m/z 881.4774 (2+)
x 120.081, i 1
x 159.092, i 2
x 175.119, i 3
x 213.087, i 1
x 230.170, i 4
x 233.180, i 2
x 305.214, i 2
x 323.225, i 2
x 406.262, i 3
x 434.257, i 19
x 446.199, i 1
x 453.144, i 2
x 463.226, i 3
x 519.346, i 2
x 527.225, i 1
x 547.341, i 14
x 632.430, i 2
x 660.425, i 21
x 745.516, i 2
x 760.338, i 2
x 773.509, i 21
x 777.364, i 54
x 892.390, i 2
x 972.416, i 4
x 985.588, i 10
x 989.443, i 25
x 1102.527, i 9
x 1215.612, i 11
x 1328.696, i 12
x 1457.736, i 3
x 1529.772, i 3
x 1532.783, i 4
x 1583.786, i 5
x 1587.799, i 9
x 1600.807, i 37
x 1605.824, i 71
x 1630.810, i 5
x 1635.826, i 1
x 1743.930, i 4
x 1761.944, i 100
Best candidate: [+304.2071]-EILLPDWQGSGSR
Confidence in the match: near certain
Molecular formula: C72[13C]7H125N19[15N]2O24; Calculated monoisotopic mass: 1760.9382 Da; Mass error: +1.2 ppm; Species: Python bivittatus; Order taken from the database: W7-Q8, G9-S12
Fragment matches:
x 120.081, i 1, ion unknown
x 159.092, i 2, ion imm(W)
x 175.119, i 3, ion y1
x 213.087, i 1, ion int(PD)
x 230.170, i 4, ion unknown
x 233.180, i 2, ion unknown
x 305.214, i 2, ion cleaved tag
x 323.225, i 2, ion unknown
x 406.262, i 3, ion a1
x 434.257, i 19, ion b1
x 446.199, i 1, ion y5-NH3
x 453.144, i 2, ion unknown
x 463.226, i 3, ion y5
x 519.346, i 2, ion a2
x 527.225, i 1, ion int(PDWQ)
x 547.341, i 14, ion b2
x 632.430, i 2, ion a3
x 660.425, i 21, ion b3
x 745.516, i 2, ion a4
x 760.338, i 2, ion y7-NH3
x 773.509, i 21, ion b4
x 777.364, i 54, ion y7
x 892.390, i 2, ion y8
x 972.416, i 4, ion y9-NH3
x 985.588, i 10, ion b6
x 989.443, i 25, ion y9
x 1102.527, i 9, ion y10
x 1215.612, i 11, ion y11
x 1328.696, i 12, ion y12
x 1457.736, i 3, ion unknown
x 1529.772, i 3, ion unknown
x 1532.783, i 4, ion unknown
x 1583.786, i 5, ion unknown
x 1587.799, i 9, ion unknown
x 1600.807, i 37, ion unknown
x 1605.824, i 71, ion unknown
x 1630.810, i 5, ion unknown
x 1635.826, i 1, ion unknown
x 1743.930, i 4, ion unknown
x 1761.944, i 100, ion precursor

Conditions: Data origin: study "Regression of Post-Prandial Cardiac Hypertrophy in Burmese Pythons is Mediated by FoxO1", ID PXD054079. Source organism: Python bivittatus. Recorded for this sample: material: heart ventricle tissue; mixed: pooled feeding timepoints (TMT multiplex). For digestion, trypsin was used. The spectra were recorded on Q Exactive HF-X. Processing: isotope clusters collapsed and converted to charge 1; other peaks left as measured.